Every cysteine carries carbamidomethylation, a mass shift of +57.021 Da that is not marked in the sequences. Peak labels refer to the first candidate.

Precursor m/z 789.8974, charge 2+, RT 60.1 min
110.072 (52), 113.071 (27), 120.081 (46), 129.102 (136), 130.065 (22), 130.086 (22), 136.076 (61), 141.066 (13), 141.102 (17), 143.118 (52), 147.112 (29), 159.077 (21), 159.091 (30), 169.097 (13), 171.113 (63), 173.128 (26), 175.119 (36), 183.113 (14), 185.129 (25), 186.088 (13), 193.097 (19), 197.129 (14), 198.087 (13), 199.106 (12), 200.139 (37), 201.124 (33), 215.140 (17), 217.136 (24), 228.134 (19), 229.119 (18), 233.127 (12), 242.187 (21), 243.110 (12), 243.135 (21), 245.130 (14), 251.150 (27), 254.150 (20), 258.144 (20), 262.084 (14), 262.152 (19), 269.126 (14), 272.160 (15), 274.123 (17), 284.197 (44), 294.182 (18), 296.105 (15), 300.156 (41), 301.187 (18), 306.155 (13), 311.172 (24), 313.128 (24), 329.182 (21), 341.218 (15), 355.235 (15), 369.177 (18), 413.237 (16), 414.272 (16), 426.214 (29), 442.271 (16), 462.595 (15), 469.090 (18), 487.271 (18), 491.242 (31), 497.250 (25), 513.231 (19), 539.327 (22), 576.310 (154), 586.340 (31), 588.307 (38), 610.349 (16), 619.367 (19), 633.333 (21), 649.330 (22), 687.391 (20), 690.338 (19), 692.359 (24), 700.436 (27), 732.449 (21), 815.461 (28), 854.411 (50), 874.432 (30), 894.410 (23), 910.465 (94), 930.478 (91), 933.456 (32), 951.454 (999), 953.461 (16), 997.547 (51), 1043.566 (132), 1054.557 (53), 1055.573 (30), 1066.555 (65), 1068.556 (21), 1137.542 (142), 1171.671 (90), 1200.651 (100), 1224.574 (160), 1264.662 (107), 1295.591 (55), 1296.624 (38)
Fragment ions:
mz,ion
136.076,immonium Y
141.066,int. AS-H2O
143.118,a2
159.077,int. AS
159.091,immonium W
171.113,b2
173.128,int. IS-CO
175.119,y1
183.113,int. IS-H2O
185.129,int. IA
200.139,int. NI-CO
201.124,int. IS
228.134,int. NI
254.150,int. IAS-H2O
262.152,y2
272.160,int. IAS
284.197,b3
355.235,b4
414.272,a5
442.271,b5
576.310,y5
854.411,y7
933.456,y8-H2O
951.454,y8
1137.542,y9
1224.574,y10
1295.591,y11
Interpretation: GIIASWPYDSNISR, probability 99%
Mods: none | Formula: C71H107N19O22 | Theoretical neutral mass: 1577.7838 Da | Precursor error: -2.3 ppm | Explained intensity: 49% | Bond coverage: 9 of 13 | Species: Candida albicans

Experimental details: The specimen is from Candida albicans. The sample: strain: T0; genotype: wild type; material: cells; medium: YPD; time: exponential phase (OD 1.0-1.5). Digestion: trypsin. Acquisition instrument: Q Exactive.